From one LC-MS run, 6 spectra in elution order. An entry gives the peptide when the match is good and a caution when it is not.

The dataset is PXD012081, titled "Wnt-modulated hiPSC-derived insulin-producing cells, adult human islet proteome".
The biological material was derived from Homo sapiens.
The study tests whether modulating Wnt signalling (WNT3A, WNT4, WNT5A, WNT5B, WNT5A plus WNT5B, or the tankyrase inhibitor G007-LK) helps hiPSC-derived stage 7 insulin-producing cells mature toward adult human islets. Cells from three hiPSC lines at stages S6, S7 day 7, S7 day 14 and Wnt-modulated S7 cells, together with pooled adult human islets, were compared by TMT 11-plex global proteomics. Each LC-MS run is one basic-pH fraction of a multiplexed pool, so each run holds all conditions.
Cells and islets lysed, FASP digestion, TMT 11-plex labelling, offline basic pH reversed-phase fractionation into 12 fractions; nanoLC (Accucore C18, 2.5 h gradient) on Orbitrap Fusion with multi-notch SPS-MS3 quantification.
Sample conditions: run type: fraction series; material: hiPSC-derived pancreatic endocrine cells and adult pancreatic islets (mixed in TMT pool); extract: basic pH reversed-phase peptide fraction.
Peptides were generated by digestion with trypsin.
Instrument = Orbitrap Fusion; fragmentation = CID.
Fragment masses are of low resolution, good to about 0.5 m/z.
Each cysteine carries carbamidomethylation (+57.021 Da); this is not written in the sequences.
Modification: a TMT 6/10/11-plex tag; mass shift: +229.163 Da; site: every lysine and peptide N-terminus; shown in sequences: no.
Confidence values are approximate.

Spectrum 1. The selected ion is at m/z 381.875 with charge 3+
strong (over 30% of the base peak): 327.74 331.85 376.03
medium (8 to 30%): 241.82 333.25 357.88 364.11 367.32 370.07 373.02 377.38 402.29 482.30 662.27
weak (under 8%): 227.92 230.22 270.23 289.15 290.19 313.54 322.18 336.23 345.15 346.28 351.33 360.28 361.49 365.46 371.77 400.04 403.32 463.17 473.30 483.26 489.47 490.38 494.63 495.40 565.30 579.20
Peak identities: 241.82 is b2(2+); 289.15 is y2; 331.85 is y5(2+); 367.32 is b1; 371.77 is b4(2+); 376.03 is prec-H2O(3+); 402.29 is y3; 403.32 is y3 isotope; 482.30 is b2; 483.26 is b2 isotope; 565.30 is y4; 662.27 is y5
Interpretation: HDPYINR
Estimated probability: 98%
Also possible: -
Intensity explained: 49%

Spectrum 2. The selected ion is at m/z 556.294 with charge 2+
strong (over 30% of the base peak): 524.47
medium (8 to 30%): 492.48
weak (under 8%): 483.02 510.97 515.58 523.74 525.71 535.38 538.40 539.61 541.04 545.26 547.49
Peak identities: 547.49 is prec-H2O(2+)
Interpretation: ALM[Oxidation]ASM[Oxidation]AR
Estimated probability: 60%
Also possible: -

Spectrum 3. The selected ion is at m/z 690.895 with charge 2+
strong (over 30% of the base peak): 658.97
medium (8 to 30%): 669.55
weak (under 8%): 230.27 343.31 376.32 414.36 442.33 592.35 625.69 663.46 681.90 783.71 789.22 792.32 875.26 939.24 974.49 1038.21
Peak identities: 376.32 is y1; 592.35 is y3; 681.90 is prec-H2O(2+)
Interpretation: LVM[Oxidation]AESEK
Estimated probability: 90%
Also possible: -
Intensity explained: 4%

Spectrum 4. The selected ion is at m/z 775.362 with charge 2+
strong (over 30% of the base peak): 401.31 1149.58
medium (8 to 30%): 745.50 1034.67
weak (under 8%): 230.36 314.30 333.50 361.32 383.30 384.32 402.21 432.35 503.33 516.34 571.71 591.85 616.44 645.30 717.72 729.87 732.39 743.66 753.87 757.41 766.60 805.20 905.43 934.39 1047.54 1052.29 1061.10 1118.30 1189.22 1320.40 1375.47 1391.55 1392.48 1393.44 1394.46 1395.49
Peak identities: 361.32 is b1; 383.30 is y3-H2O; 384.32 is y3-NH3; 401.31 is y3; 402.21 is y3 isotope; 432.35 is b2; 503.33 is b3; 516.34 is y4; 616.44 is b4; 745.50 is b5; 905.43 is b6; 934.39 is y7; 1034.67 is b7; 1047.54 is y8; 1149.58 is b8
Interpretation: MAALECEDPER
Estimated probability: 99%
Also possible: -
Intensity explained: 75%

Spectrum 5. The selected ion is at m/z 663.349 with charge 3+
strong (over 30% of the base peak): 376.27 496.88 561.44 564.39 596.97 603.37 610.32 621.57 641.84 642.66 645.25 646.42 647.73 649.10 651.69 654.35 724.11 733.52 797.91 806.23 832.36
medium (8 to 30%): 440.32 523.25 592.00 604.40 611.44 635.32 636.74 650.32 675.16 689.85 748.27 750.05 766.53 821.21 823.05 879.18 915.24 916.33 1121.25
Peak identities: 376.27 is y1; 440.32 is b5(2+); 496.88 is b6(2+); 523.25 is y2; 561.44 is b7(2+); 596.97 is b8(2+); 610.32 is y3; 611.44 is y3 isotope; 689.85 is b10(2+); 733.52 is b11(2+); 748.27 is b4; 879.18 is b5
Interpretation: YNLQMLEAEGSM[Oxidation]K
Estimated probability: 99%
Also possible: -
Intensity explained: 31%

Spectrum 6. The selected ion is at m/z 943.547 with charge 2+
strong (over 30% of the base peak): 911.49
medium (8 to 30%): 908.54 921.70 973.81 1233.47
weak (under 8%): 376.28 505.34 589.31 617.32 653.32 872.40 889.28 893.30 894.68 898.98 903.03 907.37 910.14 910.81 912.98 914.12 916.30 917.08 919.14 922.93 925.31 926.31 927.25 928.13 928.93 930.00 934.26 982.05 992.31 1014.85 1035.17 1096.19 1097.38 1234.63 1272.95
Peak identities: 376.28 is y1; 653.32 is b3; 893.30 is y5; 1233.47 is y9; 1234.63 is y9 isotope
Interpretation: M[Oxidation]LYPGSVYLLQK
Estimated probability: 90%
Also possible: -
Intensity explained: 11%